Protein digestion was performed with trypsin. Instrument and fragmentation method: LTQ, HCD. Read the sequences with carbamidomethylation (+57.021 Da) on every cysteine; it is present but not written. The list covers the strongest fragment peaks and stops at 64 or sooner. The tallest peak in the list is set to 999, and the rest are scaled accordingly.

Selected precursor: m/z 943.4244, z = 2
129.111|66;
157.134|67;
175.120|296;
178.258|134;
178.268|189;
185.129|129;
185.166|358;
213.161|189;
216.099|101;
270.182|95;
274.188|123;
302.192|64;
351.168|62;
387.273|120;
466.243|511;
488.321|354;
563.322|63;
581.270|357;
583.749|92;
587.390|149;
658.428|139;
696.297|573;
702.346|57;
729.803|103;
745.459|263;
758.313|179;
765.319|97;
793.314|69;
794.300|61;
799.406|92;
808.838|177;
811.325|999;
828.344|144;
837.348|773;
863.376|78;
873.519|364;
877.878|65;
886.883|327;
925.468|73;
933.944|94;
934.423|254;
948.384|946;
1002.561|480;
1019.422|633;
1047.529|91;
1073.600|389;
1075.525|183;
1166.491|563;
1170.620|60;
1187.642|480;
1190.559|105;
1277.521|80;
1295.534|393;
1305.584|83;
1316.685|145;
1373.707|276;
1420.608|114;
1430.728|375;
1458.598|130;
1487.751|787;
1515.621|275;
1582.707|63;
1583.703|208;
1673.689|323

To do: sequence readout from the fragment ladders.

The precursor is at m/z 943.4244, its charge is 2+, and its neutral mass is 1884.834 Da.

y ladder, read from the C-terminal end, beginning with water plus a proton (19.018):
y1 175.120: +156.102 = R
y3 466.243: +291.123 = tentatively Q + Y, order unknown
y4 581.270: +115.027 = D
y5 696.297: +115.027 = D
y6 811.325: +115.028 = tentatively D
y7 948.384: +137.059 = H
y8 1019.422: +71.038 = A
y9 1166.491: +147.069 = F
y10 1295.534: +129.043 = E
y11 1458.598: +163.064 = Y
y12 1515.621: +57.023 = G
y14 1673.689: +158.068 = tentatively A + S, or G + T, order unknown
From the last y ion to the intact peptide (MH+): 212.15 = tentatively L/I + V, order unknown

Series: b; read from: N-terminus; start: a proton (1.007):
b2 213.161: +212.154 = tentatively L/I + V, order unknown
b3 270.182: +57.021 = G
b 1075.525: +805.343 = a stretch of undetermined residues
b 1190.559: +115.034 = tentatively D
b 1305.584: +115.025 = D
b 1420.608: +115.024 = D
From the final b ion to the whole peptide (MH+ minus water): 447.22 = a stretch of undetermined residues

b 270.182 plus y 1515.621 differs from the neutral mass plus two protons by 101.05 = T

What the steps support is <212.154>GTGYEFAH<115.034>DD<291.123>R; they leave the rest open.

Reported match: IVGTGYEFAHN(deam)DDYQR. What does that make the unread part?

IV weighs 212.152, for the gap of 212.154.
N(deam) weighs 115.027, for the gap of 115.034.
YQ weighs 291.122, for the gap of 291.123.
Peptide mass: 1884.828 Da (calculated).

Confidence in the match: high
Interpreted peaks:
175.120	y1
185.166	a2
213.161	b2
216.099	GTG internal
270.182	b3
466.243	y3
581.270	y4
583.749	y9²⁺
696.297	y5
702.346	b7-H2O
729.803	y11²⁺
758.313	y12²⁺
793.314	y6-H2O
794.300	y6-NH3
808.838	y13²⁺
811.325	y6
828.344	y14-H2O²⁺
837.348	y14²⁺
877.878	y15-H2O²⁺
886.883	y15²⁺
934.423	precursor-H2O²⁺
948.384	y7
1019.422	y8
1047.529	a10
1075.525	b10
1166.491	y9
1190.559	b11
1277.521	y10-H2O
1295.534	y10
1305.584	b12
1420.608	b13
1458.598	y11
1515.621	y12
1673.689	y14